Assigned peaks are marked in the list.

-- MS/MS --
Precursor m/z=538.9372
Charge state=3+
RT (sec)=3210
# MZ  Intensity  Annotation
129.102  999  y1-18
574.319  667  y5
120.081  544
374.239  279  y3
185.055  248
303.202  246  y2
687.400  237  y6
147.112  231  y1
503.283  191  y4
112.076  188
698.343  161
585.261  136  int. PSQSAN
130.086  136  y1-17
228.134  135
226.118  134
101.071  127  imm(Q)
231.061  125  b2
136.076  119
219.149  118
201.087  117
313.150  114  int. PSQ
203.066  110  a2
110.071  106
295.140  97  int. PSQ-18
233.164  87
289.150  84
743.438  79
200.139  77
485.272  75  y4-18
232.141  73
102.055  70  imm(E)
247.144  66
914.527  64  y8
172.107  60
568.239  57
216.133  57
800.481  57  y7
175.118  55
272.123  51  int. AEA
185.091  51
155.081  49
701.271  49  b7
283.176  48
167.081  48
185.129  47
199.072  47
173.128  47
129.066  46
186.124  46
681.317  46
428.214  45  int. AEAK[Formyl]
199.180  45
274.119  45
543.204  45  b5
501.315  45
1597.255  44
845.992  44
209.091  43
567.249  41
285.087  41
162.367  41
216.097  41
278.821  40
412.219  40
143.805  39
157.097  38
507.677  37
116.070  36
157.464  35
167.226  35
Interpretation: DDPSQSANLLAEAK[Formyl]K, probability 90%
Elemental formula: C67H111N19O27; Precursor error: +0.1 ppm; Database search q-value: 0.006; Protein match: Immunoglobulin G-binding protein A (spa, P38507); Protein's organism: Staphylococcus aureus; Precursor neutral mass: 1613.790 Da; Residues the ladder does not order: P3-Q5, S6-A7

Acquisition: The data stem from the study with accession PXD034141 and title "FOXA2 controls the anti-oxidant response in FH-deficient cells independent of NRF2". Origin (species): Mus musculus. The sample: strain: Fh1-/- clone 1 cell line; material: cells; genotype: Fh1 knockout; treatment: normal IgG pull-down; time: 48 hours culture; extract: RIME immunoprecipitation, on-bead tryptic digest. Enzymatic digestion was performed using trypsin. The spectra come from Q Exactive HF, and fragmentation was by HCD.